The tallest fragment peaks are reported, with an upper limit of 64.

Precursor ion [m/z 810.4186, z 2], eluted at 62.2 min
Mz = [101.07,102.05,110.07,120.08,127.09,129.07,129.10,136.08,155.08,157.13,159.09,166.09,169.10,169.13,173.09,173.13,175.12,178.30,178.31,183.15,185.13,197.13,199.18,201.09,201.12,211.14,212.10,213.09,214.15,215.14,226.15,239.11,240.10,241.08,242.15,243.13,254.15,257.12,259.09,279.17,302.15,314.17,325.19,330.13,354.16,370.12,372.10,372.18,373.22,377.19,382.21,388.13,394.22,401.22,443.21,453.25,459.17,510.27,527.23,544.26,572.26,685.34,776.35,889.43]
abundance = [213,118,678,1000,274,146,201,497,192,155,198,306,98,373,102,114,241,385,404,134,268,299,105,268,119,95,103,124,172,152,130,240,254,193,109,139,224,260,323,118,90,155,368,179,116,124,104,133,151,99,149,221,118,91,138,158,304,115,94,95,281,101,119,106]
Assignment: IAEEEIFGPVQQIF, 90%
PTMs: none; Formula: C76H114N16O23; Calculated monoisotopic mass: 1618.8243 Da; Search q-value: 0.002; Organism: Scylla paramamosain; Neutral mass: 1618.823 Da; Cleavage: one end was not made by the enzyme; Order not fixed by the main ion series: I1-A2, F7-G8, P9-Q12
Explained peaks:
101.07 → immonium Q
102.05 → immonium E
120.08 → immonium F
157.13 → a(2)
166.09 → y(1)
185.13 → b(2)
254.15 → int GPV
279.17 → y(2)
302.15 → int FGP
314.17 → b(3)
325.19 → int PVQ
330.13 → int AEE
354.16 → int EEI-H2O
370.12 → int EEE-H2O
372.18 → int EEI
382.21 → int GPVQ
388.13 → int EEE
401.22 → int FGPV
443.21 → b(4)
453.25 → int PVQQ
459.17 → int AEEE
544.26 → a(5)
572.26 → b(5)
685.34 → b(6)
889.43 → b(8)

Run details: The sample comes from Scylla paramamosain. Proteins were cut into peptides with trypsin. Spectra were recorded on Orbitrap Fusion Lumos using HCD fragmentation.